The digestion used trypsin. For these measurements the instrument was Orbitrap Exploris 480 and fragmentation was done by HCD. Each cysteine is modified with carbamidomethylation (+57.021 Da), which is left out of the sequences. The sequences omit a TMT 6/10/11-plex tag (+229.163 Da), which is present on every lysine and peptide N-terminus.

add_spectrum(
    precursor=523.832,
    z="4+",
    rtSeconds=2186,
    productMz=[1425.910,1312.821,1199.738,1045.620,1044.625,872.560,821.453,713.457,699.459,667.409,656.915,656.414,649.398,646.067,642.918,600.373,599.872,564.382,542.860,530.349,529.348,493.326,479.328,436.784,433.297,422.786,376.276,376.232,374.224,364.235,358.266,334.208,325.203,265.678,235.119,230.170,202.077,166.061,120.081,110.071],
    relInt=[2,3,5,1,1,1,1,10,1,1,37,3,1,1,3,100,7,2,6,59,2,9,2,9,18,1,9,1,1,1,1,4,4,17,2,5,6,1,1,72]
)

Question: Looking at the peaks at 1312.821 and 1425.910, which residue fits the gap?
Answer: The spacing of 113.089 matches leucine or isoleucine (L/I), whose residue mass is 113.084.

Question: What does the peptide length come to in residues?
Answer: The peptide has 13 residues.

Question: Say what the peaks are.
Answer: y1 +K 376.276, y2 +G 433.297, y3 +P 530.349, y3++ 265.678, y4 +H 667.409, y4++ 334.208, b4 872.560, b4++ 436.784, b5++ +I 493.326, b6++ +V 542.860, b7 +D 1199.738, b7++ 600.373, b8 +L 1312.821, b8++ 656.915, b9 +L 1425.910, b9++ 713.457, y1-H2O 358.266, y4-H2O 649.398, internal HP 235.119, internal LLH 364.235, Imm-H 110.071, cleaved tag 230.170

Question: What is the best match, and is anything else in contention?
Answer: KGVEIVDLLHPGK (prob. 99%)

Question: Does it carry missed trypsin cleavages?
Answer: The count is 1, after K1.

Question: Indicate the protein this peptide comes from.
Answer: S9 family peptidase (EU348_07810, A0A411DLB3, Chryseobacterium indologenes), residues 40 to 52.

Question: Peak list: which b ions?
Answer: b4, b5, b6, b7, b8 and b9.